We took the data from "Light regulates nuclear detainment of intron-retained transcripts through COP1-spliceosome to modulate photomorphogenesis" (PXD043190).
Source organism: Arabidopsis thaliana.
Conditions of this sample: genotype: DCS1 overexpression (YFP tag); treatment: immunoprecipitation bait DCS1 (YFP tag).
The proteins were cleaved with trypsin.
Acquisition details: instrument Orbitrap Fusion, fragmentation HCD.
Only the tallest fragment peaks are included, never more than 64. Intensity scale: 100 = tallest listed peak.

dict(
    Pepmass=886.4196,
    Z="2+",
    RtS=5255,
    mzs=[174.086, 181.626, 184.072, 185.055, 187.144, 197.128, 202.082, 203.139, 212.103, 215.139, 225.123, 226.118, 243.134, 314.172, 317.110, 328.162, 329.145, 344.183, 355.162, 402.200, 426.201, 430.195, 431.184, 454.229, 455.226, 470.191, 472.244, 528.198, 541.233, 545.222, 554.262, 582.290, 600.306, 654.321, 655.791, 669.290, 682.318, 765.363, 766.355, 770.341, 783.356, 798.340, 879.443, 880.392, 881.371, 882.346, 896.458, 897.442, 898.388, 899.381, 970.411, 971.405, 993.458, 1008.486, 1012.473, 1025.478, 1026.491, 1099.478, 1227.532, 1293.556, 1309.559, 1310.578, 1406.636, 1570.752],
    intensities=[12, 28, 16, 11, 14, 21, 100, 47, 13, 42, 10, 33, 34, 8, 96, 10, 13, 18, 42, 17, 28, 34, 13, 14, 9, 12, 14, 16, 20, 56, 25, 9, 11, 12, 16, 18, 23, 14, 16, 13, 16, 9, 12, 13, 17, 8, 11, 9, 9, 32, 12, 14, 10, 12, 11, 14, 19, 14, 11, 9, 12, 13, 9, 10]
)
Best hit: NSDIDPQEAQQTLEIA, 0.99
PTMs: none; Backbone bonds with an ion: 8 of 15; Source protein: ATP synthase epsilon chain, chloroplastic (atpE, P09468); Position in protein: 84-99; Organism: Arabidopsis thaliana; Observed mass: 1770.825 Da; Specificity: one end was not made by the enzyme; Stretches of unproven order: N1-S2, P6-Q7, Q10-E14, I15-A16
Annotated peaks: y(2) (203.139) | y(14) (1570.752) | b(2) (202.082) | b(3) (317.110) | b(4) (430.195) | b(5) (545.222) | b(7) (770.341) | b(8) (899.381) | b(9) (970.411) | y(3)-H2O (314.172) | b(2)-H2O (184.072) | b(2)-NH3 (185.055) | b(5)-NH3 (528.198) | b(8)-H2O (881.371) | b(8)-NH3 (882.346) | b(12)-H2O (1309.559) | a(2) (174.086) | a(4) (402.200) | internal AQQ (328.162) | internal QEA (329.145) | internal TLE (344.183) | internal PQE (355.162) | internal PQEA (426.201) | internal IDPQ (454.229) | internal DPQE (470.191) | internal QTLE (472.244) | internal PQEAQ (554.262) | internal PQEAQQ (682.318)